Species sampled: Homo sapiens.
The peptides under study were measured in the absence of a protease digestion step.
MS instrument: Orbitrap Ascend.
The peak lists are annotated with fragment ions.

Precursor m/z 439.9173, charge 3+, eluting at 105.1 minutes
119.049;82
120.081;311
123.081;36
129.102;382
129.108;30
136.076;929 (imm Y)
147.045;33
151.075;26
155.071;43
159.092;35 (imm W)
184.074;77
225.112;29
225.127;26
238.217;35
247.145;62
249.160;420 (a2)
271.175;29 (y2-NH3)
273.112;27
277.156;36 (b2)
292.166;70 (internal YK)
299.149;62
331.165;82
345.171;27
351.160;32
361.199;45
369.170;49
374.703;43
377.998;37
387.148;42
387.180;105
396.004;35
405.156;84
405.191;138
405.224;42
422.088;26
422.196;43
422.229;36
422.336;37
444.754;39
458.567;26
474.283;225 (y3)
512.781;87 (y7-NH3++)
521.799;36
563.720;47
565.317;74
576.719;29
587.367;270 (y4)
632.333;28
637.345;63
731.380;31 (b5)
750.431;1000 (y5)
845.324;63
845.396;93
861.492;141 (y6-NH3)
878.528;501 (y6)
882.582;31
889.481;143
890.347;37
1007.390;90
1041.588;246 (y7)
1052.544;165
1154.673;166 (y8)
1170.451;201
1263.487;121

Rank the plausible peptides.
YLYKYLWRL
Chance of being right: 99%
Not ruled out: none in contention